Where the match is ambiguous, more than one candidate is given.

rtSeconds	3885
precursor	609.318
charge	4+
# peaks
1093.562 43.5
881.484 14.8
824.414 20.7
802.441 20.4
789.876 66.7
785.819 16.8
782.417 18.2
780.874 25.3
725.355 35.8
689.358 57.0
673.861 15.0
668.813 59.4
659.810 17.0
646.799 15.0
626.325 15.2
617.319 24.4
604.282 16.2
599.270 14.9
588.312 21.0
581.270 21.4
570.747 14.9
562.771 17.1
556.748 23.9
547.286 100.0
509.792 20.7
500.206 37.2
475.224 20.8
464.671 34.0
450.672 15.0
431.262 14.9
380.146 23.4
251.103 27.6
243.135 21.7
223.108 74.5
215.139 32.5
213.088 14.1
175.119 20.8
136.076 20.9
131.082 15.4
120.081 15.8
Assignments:
ion	m/z
y3 2+ +GGK	131.082
y5 +GL	431.262
y8 +DVH	782.417
y9 +V	881.484
y11 +PD	1093.562
y11 2+	547.286
y13 2+ +GT	626.325
b2 +IE	243.135
y13-H2O 2+	617.319
y14-H2O 2+	673.861
b9-H2O	824.414
a2	215.139
Sequence: IEGSITGPSVEIGTPDVDVHGLGGK (90%)
Formula: C105H172N28O38
Calculated monoisotopic mass: 2433.2387 Da
Intensity explained: 30%
Protein match: AHNAK nucleoprotein (Ahnak, E9Q616)
Position in protein: 410-434
Species: Mus musculus

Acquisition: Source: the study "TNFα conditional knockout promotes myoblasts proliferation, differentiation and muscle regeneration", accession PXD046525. Organism(s): Mus musculus. Experimental condition: material: primary myoblasts; genotype: floxed control (Tnf flox); time: 2 days differentiation; extract: nuclear protein fraction. Enzyme used for proteolysis: trypsin. Instrument: Orbitrap Exploris 480, HCD.